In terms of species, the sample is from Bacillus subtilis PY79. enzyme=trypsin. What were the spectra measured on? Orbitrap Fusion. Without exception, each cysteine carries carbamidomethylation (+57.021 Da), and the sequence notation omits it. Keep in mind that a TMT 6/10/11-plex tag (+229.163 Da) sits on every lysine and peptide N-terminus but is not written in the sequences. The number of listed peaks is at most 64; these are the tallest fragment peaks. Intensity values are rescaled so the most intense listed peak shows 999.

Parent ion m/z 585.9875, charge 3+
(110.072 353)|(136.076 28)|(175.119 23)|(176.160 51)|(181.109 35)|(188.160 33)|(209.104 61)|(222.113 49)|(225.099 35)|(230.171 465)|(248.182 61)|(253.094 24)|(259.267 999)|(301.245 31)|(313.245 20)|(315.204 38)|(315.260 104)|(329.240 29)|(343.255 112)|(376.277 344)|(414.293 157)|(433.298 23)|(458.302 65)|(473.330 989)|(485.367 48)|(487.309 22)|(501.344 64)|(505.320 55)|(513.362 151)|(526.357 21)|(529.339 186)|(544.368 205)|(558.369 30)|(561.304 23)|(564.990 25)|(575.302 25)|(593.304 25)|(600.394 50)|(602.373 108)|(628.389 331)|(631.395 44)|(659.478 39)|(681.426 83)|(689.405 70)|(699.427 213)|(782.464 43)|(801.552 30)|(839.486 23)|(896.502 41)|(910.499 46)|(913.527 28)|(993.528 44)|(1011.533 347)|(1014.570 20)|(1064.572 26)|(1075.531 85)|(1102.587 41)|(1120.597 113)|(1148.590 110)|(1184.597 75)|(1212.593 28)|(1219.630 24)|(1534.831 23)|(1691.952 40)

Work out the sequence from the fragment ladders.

The uncharged mass of the precursor at m/z 585.9875 (3+) is 1754.941 Da.

Take water plus a proton (19.018) as the start and read the y series from the C-terminus:
y1 376.277: +357.259 = K(+229.16)
y2 473.330: +97.053 = P
y3 544.368: +71.038 = A
y4 681.426: +137.058 = H
y ion 910.499: +229.073 = tentatively D + N, order unknown
Step from the last y ion to MH+: 845.45 = a gap, left open

b ladder, starting at 1.007 for a proton, read from the N-terminus:
b1 343.255: +342.248 = L/I with the terminal +229.16
b2 414.293: +71.038 = A
b3 513.362: +99.069 = V
b4 628.389: +115.027 = D
b5 699.427: +71.038 = A
b ion 1075.531: +376.104 = a gap, left open
b ion 1212.593: +137.062 = H
Difference between MH+ less water and the last b ion: 525.34 = a gap, left open

Given the precursor mass, the b ion at 699.427 and the y ion at 910.499 break bonds that are 147.03 apart: M(+15.99)

Combined: LAVDAM(+15.99)(229.073 Da)HAPK. These steps give only the mass of each gap. L is written for L/I.

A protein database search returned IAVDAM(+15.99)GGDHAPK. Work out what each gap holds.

229.073 = GGD (calculated 229.070)
Calculated mass 1754.939 Da; observed 1754.941 Da.

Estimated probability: 99%
Identified fragments: 376.277 y1; 473.330 y2; 544.368 y3; 681.426 y4; 910.499 y7; 343.255 b1; 414.293 b2; 513.362 b3; 628.389 b4; 699.427 b5; 1075.531 b9; 1212.593 b10; 526.357 y3-H2O; 993.528 y8-CH4SO; 1064.572 y9-CH4SO; 782.464 b6-CH4SO; 839.486 b7-CH4SO; 896.502 b8-CH4SO; 1011.533 b9-CH4SO; 1148.590 b10-CH4SO; 1219.630 b11-CH4SO; 315.260 a1; 485.367 a3; 600.394 a4; 1184.597 a10; 181.109 internal HA-CO; 209.104 internal HA; 225.099 internal DH-CO; 253.094 internal DH; 110.072 imm(H); 230.171 intact tag